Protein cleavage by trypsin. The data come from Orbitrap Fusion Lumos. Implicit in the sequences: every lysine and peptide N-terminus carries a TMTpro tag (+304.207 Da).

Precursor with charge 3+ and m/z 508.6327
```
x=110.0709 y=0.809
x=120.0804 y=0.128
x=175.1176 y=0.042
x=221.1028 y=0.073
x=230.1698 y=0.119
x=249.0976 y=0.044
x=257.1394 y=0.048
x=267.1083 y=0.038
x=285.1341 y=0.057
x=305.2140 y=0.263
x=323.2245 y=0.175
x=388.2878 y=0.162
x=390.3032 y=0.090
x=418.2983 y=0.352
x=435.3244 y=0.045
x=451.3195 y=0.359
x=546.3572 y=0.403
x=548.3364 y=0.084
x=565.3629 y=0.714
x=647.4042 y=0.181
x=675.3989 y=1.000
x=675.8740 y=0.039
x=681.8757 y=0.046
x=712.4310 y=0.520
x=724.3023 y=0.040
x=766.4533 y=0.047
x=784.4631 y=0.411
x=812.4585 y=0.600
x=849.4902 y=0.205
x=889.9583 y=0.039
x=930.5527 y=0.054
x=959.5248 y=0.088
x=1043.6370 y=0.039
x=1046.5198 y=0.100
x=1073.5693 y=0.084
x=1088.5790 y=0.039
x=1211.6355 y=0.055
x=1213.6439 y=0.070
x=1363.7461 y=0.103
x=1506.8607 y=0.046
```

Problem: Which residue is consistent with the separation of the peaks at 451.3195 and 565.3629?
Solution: Gap: 114.0434 | Match: asparagine (N) | Residue mass: 114.0429

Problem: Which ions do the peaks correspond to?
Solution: 110.07 is imm. H | 120.08 is imm. F | 249.10 is int. EH-H2O | 257.14 is int. HF-CO | 267.11 is int. EH | 285.13 is int. HF | 305.21 is cleaved tag | 390.30 is a1 | 418.30 is b1 | 451.32 is y1 | 546.36 is b2 | 548.34 is y2-NH3 | 565.36 is y2 | 647.40 is a3 | 675.40 is b3 | 712.43 is y3 | 784.46 is a4 | 812.46 is b4 | 849.49 is y4 | 959.52 is b5 | 1073.57 is b6 | 1088.58 is y6-H2O

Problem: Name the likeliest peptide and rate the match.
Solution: IQEHFNK
Confidence: almost certain